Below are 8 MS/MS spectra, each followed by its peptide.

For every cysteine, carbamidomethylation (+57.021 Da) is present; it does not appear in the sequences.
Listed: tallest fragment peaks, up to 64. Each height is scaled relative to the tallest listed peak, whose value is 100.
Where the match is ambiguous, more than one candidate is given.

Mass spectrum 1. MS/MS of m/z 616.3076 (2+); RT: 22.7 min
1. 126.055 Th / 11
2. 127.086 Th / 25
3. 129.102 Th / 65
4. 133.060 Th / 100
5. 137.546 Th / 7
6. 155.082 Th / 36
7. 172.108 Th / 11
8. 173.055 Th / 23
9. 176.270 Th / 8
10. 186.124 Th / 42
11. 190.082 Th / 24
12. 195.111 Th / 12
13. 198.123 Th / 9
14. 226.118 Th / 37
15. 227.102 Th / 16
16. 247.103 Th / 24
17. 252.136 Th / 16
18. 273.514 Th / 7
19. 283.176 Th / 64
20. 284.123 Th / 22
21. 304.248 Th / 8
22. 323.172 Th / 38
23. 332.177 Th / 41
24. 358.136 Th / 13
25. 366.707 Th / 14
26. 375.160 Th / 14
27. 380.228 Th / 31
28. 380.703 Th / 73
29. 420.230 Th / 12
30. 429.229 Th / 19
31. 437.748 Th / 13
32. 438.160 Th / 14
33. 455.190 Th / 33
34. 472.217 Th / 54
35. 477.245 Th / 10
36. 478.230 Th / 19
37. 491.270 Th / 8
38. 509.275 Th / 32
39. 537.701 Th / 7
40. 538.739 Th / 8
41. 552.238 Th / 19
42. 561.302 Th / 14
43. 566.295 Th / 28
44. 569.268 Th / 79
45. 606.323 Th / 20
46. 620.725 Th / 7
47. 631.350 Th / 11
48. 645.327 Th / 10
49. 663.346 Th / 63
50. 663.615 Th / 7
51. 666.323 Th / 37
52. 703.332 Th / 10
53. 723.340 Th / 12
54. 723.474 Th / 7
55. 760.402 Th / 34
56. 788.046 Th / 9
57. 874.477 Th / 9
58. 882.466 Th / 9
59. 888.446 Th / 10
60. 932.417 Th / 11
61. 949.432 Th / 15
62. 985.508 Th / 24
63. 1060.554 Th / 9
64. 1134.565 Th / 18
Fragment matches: y1 +N at 133.060; y2 +G at 190.082; y3 +G at 247.103; y4 +Q at 375.160; y5 +P at 472.217; y6 +P at 569.268; y7 +P at 666.323; y8 +G at 723.340; y10 +PE at 949.432; y12 +GK at 1134.565; b2 +PG at 155.082; b3 +K at 283.176; b4 +P at 380.228; b5 +E at 509.275; b6 +G at 566.295; b7 +P at 663.346; b7^2+ at 332.177; b8 +P at 760.402; b8^2+ at 380.703; b9^2+ +P at 429.229; b10 +Q at 985.508; y2-NH3 at 173.055; y4-NH3 at 358.136; y5-NH3 at 455.190; y6-NH3 at 552.238; y10-NH3 at 932.417; b7-H2O at 645.327; b7-H2O^2+ at 323.172; b9-H2O^2+ at 420.230; a2 at 127.086; internal-GK at 186.124; internal-PQ-CO at 198.123; internal-PQ at 226.118; internal-PE at 227.102; internal-GPP at 252.136; internal-PEG at 284.123; internal-PPPQG at 477.245; internal-PEGPP at 478.230
Peptide candidates:
  PGKPEGPPPQGGN (99%)
Matched intensity: 79% | Measured neutral mass: 1230.601 Da

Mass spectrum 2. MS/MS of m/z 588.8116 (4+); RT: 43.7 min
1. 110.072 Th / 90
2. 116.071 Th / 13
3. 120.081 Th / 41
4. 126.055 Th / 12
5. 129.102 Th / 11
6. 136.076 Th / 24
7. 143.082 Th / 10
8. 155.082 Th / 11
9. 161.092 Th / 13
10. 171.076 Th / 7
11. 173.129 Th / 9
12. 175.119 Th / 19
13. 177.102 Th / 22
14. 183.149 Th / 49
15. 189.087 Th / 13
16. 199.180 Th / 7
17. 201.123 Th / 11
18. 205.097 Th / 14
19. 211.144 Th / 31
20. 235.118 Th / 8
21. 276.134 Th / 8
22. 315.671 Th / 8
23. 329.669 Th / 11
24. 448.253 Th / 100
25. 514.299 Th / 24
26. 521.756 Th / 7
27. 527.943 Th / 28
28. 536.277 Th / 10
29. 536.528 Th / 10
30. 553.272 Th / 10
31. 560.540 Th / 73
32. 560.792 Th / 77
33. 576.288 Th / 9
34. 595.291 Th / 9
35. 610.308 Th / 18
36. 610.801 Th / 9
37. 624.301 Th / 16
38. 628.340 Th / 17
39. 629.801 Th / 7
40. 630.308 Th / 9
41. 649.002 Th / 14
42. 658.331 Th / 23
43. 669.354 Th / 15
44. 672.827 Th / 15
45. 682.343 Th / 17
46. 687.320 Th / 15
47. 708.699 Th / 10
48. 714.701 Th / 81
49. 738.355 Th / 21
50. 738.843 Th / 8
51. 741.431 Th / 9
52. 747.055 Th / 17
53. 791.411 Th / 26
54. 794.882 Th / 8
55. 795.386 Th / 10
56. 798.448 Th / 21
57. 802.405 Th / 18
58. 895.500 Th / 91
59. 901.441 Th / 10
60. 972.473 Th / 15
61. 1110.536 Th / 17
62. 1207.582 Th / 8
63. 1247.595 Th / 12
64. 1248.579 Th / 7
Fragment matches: y1 +R at 175.119; y4 +PLE at 514.299; y5 +N at 628.340; y6 +L at 741.431; y7 +G at 798.448; y8 +P at 895.500; y8^2+ at 448.253; y12^2+ at 669.354; y14^2+ +PF at 791.411; y14^3+ at 527.943; y20^3+ at 714.701; y20^4+ at 536.277; y21^3+ +P at 747.055; y21^4+ at 560.540; b2 +IP at 211.144; a2 at 183.149; internal-GP at 155.082; internal-PH at 235.118; internal-PFASFH at 687.320; imm(H) at 110.072; imm(F) at 120.081; y20^4+ M+1 at 536.528; y21^4+ M+1 at 560.792
Peptide candidates:
  IPPTAGPHPFASFHPGLNPLER (99%)
Matched intensity: 63% | Measured neutral mass: 2351.217 Da

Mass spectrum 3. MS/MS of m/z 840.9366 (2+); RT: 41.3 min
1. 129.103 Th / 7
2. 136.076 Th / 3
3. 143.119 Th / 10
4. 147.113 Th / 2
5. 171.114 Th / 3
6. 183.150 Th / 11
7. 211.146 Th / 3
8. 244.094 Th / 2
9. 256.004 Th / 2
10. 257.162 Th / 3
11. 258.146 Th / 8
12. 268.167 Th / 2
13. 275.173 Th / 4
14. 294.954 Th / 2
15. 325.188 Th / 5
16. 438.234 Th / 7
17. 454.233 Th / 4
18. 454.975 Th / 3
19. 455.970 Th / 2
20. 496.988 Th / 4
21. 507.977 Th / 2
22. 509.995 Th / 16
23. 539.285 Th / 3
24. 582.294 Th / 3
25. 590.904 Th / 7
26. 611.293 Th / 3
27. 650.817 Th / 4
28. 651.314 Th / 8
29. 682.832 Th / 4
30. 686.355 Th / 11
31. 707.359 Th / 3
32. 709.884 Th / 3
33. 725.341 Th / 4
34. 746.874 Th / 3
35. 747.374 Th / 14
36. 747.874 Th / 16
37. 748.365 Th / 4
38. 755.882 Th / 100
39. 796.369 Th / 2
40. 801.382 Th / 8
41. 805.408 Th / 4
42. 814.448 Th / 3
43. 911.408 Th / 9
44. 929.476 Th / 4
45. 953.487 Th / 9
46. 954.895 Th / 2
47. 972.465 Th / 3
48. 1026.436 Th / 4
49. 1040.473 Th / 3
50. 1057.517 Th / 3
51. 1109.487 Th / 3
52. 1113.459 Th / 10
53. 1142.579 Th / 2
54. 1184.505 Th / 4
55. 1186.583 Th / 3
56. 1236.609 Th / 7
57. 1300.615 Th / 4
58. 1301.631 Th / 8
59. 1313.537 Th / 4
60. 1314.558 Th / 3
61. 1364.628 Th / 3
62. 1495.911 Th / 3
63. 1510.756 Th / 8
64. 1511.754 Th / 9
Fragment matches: y1 +K at 147.113; y2 +Q at 275.173; y3 +Y at 438.234; y4 +T at 539.285; y5 +F at 686.355; y6 +D at 801.382; y7 +K at 929.476; y9 +EQ at 1186.583; y10 +N at 1300.615; y10^2+ at 650.817; y11^2+ +L at 707.359; y12 +P at 1510.756; y12^2+ at 755.882; y13^2+ +V at 805.408; b2 +AV at 171.114; b3 +P at 268.167; b10 at 1142.579; y1-H2O at 129.103; y2-H2O at 257.162; y2-NH3 at 258.146; y12-H2O^2+ at 746.874; y12-NH3^2+ at 747.374; a2 at 143.119; internal-PL-CO at 183.150; internal-PL at 211.146; internal-NE at 244.094; internal-PLN at 325.188; internal-PLNE at 454.233; internal-PLNEQ at 582.294; imm(Y) at 136.076; y12-NH3^2+ M+1 at 747.874; y12 M+1 at 1511.754
Peptide candidates:
  AVPLNEQKDFTYQK (99%)
Matched intensity: 65% | Measured neutral mass: 1679.859 Da

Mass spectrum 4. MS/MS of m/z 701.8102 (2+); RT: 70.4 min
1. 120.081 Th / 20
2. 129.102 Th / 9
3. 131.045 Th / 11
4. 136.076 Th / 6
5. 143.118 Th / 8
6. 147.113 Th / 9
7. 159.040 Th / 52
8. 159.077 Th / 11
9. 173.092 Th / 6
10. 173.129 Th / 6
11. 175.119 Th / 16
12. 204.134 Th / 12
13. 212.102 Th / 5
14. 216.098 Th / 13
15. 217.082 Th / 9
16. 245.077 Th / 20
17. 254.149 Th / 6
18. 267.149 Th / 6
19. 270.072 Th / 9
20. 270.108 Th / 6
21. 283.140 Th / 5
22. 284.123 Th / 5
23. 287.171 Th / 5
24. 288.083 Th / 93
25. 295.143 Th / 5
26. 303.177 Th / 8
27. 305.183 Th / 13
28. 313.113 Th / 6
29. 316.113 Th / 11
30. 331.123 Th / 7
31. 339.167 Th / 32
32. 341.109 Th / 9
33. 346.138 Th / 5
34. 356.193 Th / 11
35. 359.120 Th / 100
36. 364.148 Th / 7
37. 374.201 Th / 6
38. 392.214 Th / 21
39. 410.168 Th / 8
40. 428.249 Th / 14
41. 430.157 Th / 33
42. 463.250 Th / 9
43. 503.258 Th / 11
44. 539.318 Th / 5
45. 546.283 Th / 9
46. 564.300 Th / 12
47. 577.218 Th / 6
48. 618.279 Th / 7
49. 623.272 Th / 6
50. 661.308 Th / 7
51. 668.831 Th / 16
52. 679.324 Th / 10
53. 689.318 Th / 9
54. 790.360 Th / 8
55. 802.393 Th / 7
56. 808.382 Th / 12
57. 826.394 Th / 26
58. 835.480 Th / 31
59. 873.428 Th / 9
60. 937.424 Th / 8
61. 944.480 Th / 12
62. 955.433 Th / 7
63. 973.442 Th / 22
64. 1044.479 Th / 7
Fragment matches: y1 +K at 147.113; y2 +G at 204.134; y3 +T at 305.183; y4 +S at 392.214; y5 +A at 463.250; y6 +T at 564.300; y7 +D at 679.324; y8 +F at 826.394; b1 +(carb)-D at 159.040; b2 +E at 288.083; b3 +A at 359.120; b4 +A at 430.157; y1-H2O at 129.102; y3-H2O at 287.171; y4-H2O at 374.201; y6-H2O at 546.283; y7-H2O at 661.308; y8-H2O at 808.382; b2-H2O at 270.072; b3-H2O at 341.109; a1 at 131.045; a3 at 331.123; internal-AS at 159.077; internal-TA at 173.092; internal-DT at 217.082; internal-FF-CO at 267.149; internal-FF at 295.143; internal-FDT-H2O at 346.138; internal-FDT at 364.148; internal-FFD at 410.168; imm(F) at 120.081
Peptide candidates:
  (carb)-DEAAFFDTASTGK (99%)
Matched intensity: 61% | Measured neutral mass: 1401.606 Da

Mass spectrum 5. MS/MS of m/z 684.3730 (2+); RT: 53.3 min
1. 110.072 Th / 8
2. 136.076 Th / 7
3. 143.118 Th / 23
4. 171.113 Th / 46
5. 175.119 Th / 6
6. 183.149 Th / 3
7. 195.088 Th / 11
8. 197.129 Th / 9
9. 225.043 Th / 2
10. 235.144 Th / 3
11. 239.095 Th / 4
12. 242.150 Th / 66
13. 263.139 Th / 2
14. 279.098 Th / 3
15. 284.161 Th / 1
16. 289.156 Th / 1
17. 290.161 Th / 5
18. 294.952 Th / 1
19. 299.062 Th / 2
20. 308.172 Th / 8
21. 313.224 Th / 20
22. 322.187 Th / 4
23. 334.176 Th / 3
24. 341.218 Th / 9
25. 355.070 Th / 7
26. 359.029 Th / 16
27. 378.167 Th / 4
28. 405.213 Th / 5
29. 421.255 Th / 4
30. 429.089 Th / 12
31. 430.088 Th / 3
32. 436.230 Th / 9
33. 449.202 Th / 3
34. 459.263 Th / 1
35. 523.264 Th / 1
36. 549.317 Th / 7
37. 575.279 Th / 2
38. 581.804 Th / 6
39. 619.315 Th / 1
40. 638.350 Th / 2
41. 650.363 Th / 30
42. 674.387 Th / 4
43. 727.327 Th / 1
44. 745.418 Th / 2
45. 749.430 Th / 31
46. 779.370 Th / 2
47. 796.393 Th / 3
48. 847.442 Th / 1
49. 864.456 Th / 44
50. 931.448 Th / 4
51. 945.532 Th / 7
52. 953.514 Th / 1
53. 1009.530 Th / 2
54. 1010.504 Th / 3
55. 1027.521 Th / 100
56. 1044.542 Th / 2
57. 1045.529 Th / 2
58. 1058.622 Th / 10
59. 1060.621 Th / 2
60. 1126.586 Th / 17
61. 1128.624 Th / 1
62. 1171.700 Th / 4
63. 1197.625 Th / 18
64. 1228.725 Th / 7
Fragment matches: y1 +R at 175.119; y2 +F at 322.187; y3 +N at 436.230; y4 +L at 549.317; y5 +T at 650.363; y6 +V at 749.430; y7 +D at 864.456; y8 +Y at 1027.521; y9 +V at 1126.586; y10 +A at 1197.625; b2 +VA at 171.113; b3 +A at 242.150; b4 +V at 341.218; b6 +YD at 619.315; a2 at 143.118; a4 at 313.224; internal-VY-CO at 235.144; internal-VY at 263.139; internal-YD at 279.098; internal-AVY at 334.176; internal-VYD at 378.167; internal-AAVY at 405.213; internal-AVYD at 449.202; imm(Y) at 136.076
Peptide candidates:
  VAAVYDVTLNFR (99%)
Matched intensity: 74% | Measured neutral mass: 1366.731 Da

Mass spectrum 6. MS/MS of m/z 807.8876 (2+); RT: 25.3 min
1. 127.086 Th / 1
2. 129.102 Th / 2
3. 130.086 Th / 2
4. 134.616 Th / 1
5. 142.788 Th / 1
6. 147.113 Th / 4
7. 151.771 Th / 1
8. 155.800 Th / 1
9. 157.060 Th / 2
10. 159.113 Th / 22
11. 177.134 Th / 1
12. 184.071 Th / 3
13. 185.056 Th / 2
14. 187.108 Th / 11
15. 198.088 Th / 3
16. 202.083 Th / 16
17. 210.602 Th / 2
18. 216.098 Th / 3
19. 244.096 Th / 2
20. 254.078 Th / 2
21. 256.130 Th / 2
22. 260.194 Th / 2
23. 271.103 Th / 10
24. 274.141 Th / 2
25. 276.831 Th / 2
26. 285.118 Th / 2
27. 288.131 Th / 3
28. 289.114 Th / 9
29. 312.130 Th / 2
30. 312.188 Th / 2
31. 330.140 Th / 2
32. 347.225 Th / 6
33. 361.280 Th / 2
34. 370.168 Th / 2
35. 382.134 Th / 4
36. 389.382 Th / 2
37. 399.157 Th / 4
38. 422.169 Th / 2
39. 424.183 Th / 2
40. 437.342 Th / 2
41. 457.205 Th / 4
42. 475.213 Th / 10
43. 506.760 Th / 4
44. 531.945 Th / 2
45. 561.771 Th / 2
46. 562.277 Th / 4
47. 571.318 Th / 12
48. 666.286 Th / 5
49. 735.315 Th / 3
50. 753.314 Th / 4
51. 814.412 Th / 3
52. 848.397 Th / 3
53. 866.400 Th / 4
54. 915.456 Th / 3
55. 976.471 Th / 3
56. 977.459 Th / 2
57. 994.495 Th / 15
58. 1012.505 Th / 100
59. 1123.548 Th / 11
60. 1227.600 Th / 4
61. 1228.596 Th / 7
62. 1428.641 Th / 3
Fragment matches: y1 +K at 147.113; y2 +I at 260.194; y3 +S at 347.225; y5 +SH at 571.318; y7 +NE at 814.412; y8 +T at 915.456; y9 +P at 1012.505; y9^2+ at 506.760; y11 +SQ at 1227.600; b2 +SV at 187.108; b3 +S at 274.141; b5 +NS at 475.213; y1-H2O at 129.102; y1-NH3 at 130.086; y9-H2O at 994.495; y10-NH3 at 1123.548; y10-H2O^2+ at 561.771; y10-NH3^2+ at 562.277; b3-H2O at 256.130; b4-H2O at 370.168; b5-H2O at 457.205; a2 at 159.113; internal-SN-H2O at 184.071; internal-SQ-H2O at 198.088; internal-SN at 202.083; internal-SQ at 216.098; internal-SNS-H2O at 271.103; internal-SNS at 289.114; internal-SHS at 312.130; internal-NSQ at 330.140; internal-PTNESH at 666.286
Peptide candidates:
  SVSNSQPTNESHSIK (99%)
Matched intensity: 78% | Measured neutral mass: 1613.761 Da

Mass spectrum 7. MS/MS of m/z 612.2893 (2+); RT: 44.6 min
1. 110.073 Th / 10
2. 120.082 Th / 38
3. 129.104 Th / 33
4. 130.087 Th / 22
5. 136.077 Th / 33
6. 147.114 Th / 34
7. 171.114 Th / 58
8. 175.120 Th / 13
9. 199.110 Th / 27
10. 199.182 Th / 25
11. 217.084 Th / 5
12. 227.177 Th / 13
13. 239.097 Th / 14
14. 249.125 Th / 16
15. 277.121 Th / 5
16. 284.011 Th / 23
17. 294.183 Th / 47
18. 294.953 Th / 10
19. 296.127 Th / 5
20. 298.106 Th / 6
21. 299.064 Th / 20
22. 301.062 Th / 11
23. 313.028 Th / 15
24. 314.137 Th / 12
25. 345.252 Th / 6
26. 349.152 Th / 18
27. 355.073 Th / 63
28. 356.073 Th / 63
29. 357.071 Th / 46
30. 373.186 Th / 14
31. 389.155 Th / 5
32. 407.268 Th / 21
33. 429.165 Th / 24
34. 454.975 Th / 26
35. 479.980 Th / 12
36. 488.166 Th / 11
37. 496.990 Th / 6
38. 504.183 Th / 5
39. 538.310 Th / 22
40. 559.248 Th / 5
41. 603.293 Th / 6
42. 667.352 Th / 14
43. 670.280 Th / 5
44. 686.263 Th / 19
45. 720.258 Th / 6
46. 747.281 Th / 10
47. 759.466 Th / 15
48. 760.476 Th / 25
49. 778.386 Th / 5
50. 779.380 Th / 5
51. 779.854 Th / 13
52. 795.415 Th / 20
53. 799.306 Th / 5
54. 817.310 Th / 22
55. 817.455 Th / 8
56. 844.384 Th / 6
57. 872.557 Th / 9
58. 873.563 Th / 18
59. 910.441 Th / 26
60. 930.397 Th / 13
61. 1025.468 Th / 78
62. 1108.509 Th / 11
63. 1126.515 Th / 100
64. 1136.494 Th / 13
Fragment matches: y1 +K at 147.114; y2 +F at 294.183; y3 +L at 407.268; y4 +M at 538.310; y5 +E at 667.352; y6 +Q at 795.415; y7 +D at 910.441; y8 +D at 1025.468; y9 +T at 1126.515; b2 +PT at 199.110; b3 +D at 314.137; b4 +D at 429.165; b6 +QE at 686.263; b7 +M at 817.310; b8 +L at 930.397; y1-H2O at 129.104; y1-NH3 at 130.087; y6-NH3 at 778.386; y9-H2O at 1108.509; b3-H2O at 296.127; b7-H2O at 799.306; a2 at 171.114; internal-TD at 217.084; internal-QEM at 389.155; internal-DDQE at 488.166; internal-DQEM at 504.183; imm(F) at 120.082
Peptide candidates:
  PTDDQEMLFK (99%)
Matched intensity: 53% | Measured neutral mass: 1222.564 Da

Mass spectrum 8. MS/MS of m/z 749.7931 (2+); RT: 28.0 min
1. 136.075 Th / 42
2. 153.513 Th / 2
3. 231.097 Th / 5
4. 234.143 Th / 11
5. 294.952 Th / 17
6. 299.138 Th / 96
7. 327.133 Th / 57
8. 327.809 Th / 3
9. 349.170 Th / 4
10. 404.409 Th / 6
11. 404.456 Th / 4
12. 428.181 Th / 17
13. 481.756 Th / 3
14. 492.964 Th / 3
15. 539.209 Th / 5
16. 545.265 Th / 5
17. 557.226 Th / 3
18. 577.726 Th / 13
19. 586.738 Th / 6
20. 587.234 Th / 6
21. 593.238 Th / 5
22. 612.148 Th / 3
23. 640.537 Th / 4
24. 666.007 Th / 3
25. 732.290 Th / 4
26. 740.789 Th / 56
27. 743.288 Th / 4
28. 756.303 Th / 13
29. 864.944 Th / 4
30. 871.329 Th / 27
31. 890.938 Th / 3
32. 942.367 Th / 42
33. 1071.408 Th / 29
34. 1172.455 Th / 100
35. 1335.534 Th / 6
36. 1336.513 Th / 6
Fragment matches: y2 +SK at 234.143; y3 +D at 349.170; y5 +ED at 593.238; y6 +Y at 756.303; y7 +D at 871.329; y8 +A at 942.367; y9 +E at 1071.408; y10 +T at 1172.455; y10^2+ at 586.738; y11 +Y at 1335.534; b2 +YY at 327.133; b3 +T at 428.181; b4 +E at 557.226; b6 +AD at 743.288; y10-H2O^2+ at 577.726; b4-H2O at 539.209; a2 at 299.138; precursor-H2O^2+ at 740.789; internal-TE at 231.097; imm(Y) at 136.075; y10^2+ M+1 at 587.234
Peptide candidates:
  YYTEADYEDDSK (99%)
Matched intensity: 89% | Measured neutral mass: 1497.572 Da

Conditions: This sample is of Homo sapiens origin. Peptides were fragmented with HCD.